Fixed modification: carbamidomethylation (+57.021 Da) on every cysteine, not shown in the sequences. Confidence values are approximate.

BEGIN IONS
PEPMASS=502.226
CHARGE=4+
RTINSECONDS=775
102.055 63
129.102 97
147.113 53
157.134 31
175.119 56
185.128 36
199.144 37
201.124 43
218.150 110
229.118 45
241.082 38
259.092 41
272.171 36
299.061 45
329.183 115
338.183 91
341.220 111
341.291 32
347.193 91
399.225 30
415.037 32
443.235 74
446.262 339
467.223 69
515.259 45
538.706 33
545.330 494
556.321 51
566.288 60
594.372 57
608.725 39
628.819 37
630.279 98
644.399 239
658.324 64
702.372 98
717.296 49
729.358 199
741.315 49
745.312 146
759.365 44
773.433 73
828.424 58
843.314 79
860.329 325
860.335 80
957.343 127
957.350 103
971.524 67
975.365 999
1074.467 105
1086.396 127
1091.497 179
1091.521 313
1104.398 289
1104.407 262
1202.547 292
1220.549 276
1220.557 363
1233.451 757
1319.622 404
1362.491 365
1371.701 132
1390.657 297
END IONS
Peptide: KRDDDDDDEEEVVVEAK
Est. probability: 99%
Formula: C80H128N22O38
Monoisotopic mass: 2004.8760 Da
Cleavages seen: 13 of 16
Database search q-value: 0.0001
Protein match: Nucleolar protein 56 (CHLRE_12g525200v5, A0A2K3D4E7)
Observed mass: 2004.875 Da
Order not shown by the fragments: K1-D4
Ion assignments:
975.365	b8
1233.451	b10
545.330	y5
1362.491	b11
446.262	y4
1104.407	b9
644.399	y6
745.312	b6
1086.396	b9-H2O
329.183	y3-H2O
218.150	y2
957.350	b8-H2O
630.279	b5
129.102	y1-H2O
347.193	y3
860.335	b7
843.314	b7-NH3
443.235	y8-NH3^2
773.433	y7
102.055	imm(E)
147.113	y1
229.118	EV internal
515.259	b4
201.124	y2-NH3
259.092	EE internal
241.082	EE-H2O internal
199.144	VV internal
399.225	VVEA internal

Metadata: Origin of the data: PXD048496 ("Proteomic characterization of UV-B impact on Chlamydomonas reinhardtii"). Species: Chlamydomonas reinhardtii. Recorded for this sample: material: cells, membrane-enriched pellet; treatment: control (UV-B blocked); time: 16 h; medium: High Salt Medium. For digestion, trypsin was used. Mass spectrometer: Q Exactive HF.